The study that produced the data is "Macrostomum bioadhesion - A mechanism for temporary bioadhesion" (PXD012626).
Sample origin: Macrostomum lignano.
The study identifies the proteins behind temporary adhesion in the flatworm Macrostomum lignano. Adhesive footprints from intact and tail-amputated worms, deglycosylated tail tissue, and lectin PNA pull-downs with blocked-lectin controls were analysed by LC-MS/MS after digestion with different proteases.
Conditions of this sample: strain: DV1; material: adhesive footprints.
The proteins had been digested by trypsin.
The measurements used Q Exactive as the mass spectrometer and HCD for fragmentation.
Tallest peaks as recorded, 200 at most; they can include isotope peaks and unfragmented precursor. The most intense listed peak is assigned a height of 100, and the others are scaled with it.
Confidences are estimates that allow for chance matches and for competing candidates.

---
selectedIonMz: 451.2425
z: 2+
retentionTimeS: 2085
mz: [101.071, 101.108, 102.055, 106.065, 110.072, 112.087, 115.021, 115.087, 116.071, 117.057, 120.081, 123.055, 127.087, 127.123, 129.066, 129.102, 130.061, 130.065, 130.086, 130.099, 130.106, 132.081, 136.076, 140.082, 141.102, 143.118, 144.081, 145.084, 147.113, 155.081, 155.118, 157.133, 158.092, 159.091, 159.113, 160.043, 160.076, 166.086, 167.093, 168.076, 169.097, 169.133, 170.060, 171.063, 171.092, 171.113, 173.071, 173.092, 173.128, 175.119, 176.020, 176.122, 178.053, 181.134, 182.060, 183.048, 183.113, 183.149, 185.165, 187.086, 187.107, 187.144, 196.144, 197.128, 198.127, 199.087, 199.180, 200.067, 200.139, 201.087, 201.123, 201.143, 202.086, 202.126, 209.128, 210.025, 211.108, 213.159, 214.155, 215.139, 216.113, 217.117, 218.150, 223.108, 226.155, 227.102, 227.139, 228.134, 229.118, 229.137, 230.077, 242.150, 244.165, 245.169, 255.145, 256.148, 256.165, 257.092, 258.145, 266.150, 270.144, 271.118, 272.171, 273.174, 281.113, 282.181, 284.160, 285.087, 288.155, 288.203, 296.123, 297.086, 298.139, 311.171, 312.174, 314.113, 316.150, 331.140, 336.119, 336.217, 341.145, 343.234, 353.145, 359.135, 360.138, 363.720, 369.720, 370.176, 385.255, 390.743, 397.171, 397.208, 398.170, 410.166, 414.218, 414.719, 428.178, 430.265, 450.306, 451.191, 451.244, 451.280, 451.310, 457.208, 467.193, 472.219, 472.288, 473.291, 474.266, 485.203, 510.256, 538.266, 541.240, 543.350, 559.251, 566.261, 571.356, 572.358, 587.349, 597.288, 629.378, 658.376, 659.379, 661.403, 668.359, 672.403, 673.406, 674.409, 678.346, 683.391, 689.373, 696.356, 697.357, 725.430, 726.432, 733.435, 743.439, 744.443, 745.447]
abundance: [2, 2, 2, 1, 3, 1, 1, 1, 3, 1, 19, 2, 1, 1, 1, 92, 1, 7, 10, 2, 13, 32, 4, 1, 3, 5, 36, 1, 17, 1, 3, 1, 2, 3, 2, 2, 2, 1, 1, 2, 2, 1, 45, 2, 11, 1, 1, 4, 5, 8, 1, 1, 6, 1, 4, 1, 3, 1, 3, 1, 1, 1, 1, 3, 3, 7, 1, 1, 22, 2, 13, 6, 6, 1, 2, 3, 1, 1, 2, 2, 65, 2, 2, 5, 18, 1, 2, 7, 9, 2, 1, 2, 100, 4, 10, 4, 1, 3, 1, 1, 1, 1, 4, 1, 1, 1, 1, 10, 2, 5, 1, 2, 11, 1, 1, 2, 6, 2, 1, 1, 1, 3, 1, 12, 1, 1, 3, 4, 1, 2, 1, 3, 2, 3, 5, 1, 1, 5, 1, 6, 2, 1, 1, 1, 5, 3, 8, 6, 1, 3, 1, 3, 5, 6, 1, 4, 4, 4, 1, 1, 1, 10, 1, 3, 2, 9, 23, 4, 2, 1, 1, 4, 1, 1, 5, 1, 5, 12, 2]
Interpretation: (cam)-WDISVPK
Chance of being right: 0.90
Mods: carbamidomethylation on the N-terminus
Elemental formula: C42H64N10O12
Monoisotopic mass: 900.4705 Da
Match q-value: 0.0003
Measured neutral mass: 900.470 Da
Matched peaks: 101.108 [immonium K]; 129.102 [y1-H2O]; 130.086 [y1-NH3]; 147.113 [y1]; 159.091 [immonium W]; 216.113 [a1]; 217.117 [a1 iso1]; 226.155 [y2-H2O]; 227.139 [y2-NH3]; 244.165 [y2]; 245.169 [y2 iso1]; 266.150 [SVP-H2O internal]; 284.160 [SVP internal]; 298.139 [DIS-H2O internal]; 316.150 [DIS internal]; 331.140 [a2]; 343.234 [y3]; 359.135 [b2]; 360.138 [b2 iso1]; 430.265 [y4]; 451.244 [prec++]; 472.219 [b3]; 541.240 [b4-H2O]; 543.350 [y5]; 559.251 [b4]; 658.376 [y6]; 659.379 [y6 iso1]